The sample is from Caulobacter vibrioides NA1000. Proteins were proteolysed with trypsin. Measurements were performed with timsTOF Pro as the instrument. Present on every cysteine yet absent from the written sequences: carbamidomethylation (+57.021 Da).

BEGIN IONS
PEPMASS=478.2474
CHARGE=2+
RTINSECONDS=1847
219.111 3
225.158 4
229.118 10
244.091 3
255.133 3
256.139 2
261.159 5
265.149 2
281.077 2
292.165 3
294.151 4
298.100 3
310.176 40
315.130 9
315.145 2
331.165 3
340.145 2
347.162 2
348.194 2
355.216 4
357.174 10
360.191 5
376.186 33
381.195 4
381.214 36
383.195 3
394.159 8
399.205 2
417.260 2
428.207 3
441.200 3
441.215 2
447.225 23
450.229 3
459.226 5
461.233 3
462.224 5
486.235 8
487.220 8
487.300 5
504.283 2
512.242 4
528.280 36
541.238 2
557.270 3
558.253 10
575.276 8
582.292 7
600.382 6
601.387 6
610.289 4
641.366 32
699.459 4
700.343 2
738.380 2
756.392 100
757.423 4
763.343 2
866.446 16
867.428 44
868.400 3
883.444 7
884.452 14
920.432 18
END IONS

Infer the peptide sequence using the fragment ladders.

The uncharged mass of the precursor at m/z 478.2474 (2+) is 954.480 Da.

y-ion series, C-terminus onward, starting at 19.018 (water plus a proton):
y2 310.176: +291.158 = possibly K + Y (order not shown)
y3 381.214: +71.038 = A
y4 528.280: +147.066 = F
y5 641.366: +113.086 = L/I
y6 756.392: +115.026 = D
y7 884.452: +128.060 = Q
Step from the final y ion to the whole peptide (MH+): 71.04 = A

b series, read from the N-terminus, starting from a proton (1.007):
b? 315.130: +314.123 = possibly Q + W (order not shown)
b? 575.276: +260.146 = possibly F + L/I (order not shown)
Final b -> MH+ less water: 362.20 = residues left unassigned

Reading, N- to C-terminus: AQDLFA<gap 291.158> (unresolved stretches are given as masses). Any L could be I.

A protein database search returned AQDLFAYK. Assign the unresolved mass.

Gap 291.158 -> YK (291.158)
The peptide's calculated mass is 954.481 Da.

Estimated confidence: near certain
Interpreted peaks: 219.11 (internal FA) | 229.12 (internal DL) | 244.09 (internal QD) | 261.16 (internal LF) | 292.17 (y2-H2O) | 298.10 (b3-NH3) | 310.18 (y2) | 315.13 (b3) | 357.17 (internal QDL) | 376.19 (internal DLF) | 381.21 (y3) | 447.23 (internal DLFA) | 528.28 (y4) | 557.27 (b5-H2O) | 558.25 (b5-NH3) | 575.28 (b5) | 641.37 (y5) | 738.38 (y6-H2O) | 756.39 (y6) | 866.45 (y7-H2O) | 867.43 (y7-NH3) | 884.45 (y7)